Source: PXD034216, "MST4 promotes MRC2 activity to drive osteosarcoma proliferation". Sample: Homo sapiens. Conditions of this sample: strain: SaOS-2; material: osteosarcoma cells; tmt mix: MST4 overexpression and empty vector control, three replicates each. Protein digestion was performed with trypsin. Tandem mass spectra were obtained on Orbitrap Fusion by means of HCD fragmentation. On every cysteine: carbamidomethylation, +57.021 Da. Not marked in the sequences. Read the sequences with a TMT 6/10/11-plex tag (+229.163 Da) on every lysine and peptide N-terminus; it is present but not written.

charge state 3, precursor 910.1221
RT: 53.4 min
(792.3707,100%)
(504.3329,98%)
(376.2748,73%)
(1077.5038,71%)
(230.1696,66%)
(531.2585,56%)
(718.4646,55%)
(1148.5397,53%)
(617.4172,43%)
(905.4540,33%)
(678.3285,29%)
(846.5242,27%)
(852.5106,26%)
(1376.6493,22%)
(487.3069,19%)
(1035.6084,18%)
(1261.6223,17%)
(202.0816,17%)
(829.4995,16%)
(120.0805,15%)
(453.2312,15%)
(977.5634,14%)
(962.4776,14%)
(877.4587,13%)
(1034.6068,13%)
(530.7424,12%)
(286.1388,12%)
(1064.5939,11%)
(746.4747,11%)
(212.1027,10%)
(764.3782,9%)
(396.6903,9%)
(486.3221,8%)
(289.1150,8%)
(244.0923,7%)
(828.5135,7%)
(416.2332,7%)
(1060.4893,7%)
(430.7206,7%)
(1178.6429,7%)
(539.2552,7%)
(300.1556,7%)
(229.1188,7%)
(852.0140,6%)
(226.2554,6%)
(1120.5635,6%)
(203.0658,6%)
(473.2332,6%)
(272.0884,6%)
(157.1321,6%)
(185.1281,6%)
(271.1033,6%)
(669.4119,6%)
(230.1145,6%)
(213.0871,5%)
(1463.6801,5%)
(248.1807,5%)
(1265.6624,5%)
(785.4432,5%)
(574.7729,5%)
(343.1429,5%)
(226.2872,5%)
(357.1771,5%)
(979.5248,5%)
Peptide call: GEDFNLGDALDSSNSMQTIQK [confident]
Calculated monoisotopic mass: 2727.3427 Da
Error: +0.6 ppm
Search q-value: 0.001
Protein match: Keratin, type I cytoskeletal 18 (KRT18, P05783)
Location: 387-407
Taxon: Homo sapiens
Neutral mass: 2727.344 Da
Termini: one end was not made by the enzyme
Order not shown by the fragments: G1-E2
Matched peaks: F immonium = 120.0805, AL-CO internal = 157.1321, AL internal = 185.1281, SN internal = 202.0816, DS internal = 203.0658, QT-H2O internal = 212.1027, LD internal = 229.1188, QT internal = 230.1145, tag ion = 230.1696, GDA internal = 244.0923, SSN-H2O internal = 271.1033, LGD internal = 286.1388, SSN internal = 289.1150, DAL internal = 300.1556, LGDA internal = 357.1771, y1 = 376.2748, b2 = 416.2332, y2-H2O = 486.3221, y2-NH3 = 487.3069, y2 = 504.3329, b3 = 531.2585, y3 = 617.4172, b4 = 678.3285, y4 = 718.4646, a5 = 764.3782, b5 = 792.3707, y5-H2O = 828.5135, y5-NH3 = 829.4995, y5 = 846.5242, a6 = 877.4587, b6 = 905.4540, b7 = 962.4776, y6 = 977.5634, y7 = 1064.5939, b8 = 1077.5038, b9 = 1148.5397, y8 = 1178.6429, b10 = 1261.6223, y9 = 1265.6624, b11 = 1376.6493, b12 = 1463.6801